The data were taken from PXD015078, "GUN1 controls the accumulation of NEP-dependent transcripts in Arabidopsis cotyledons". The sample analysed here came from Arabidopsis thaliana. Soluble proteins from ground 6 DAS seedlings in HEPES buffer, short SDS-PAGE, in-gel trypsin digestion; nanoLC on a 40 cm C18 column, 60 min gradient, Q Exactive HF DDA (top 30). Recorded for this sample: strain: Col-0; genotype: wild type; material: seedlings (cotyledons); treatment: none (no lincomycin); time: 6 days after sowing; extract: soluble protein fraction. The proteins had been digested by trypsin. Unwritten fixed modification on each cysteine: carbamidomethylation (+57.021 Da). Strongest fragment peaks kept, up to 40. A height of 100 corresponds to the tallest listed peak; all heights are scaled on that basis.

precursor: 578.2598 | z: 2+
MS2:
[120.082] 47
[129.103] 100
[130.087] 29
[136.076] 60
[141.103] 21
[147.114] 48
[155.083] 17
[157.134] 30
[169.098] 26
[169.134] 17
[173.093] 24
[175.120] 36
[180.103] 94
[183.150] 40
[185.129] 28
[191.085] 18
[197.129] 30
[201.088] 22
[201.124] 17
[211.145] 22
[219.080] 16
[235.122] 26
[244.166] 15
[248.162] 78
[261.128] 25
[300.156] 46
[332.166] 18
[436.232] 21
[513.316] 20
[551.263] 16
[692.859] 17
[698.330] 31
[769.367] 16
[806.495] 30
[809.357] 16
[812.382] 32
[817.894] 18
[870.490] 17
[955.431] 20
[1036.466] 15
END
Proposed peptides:
- AEEQFDNFR | very high
Modifications: none
Molecular formula: C50H70N14O18
Error: +5.0 ppm
Share of listed intensity explained: 19%
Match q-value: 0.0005
Neutral mass: 1154.505 Da
Assigned peaks: Imm-F at 120.082 | a2 at 173.093 | y1 at 175.120 | b2 at 201.088 | y3 at 436.232 | y4 at 551.263 | y5 at 698.330 | y6-NH3 at 809.357 | y7 at 955.431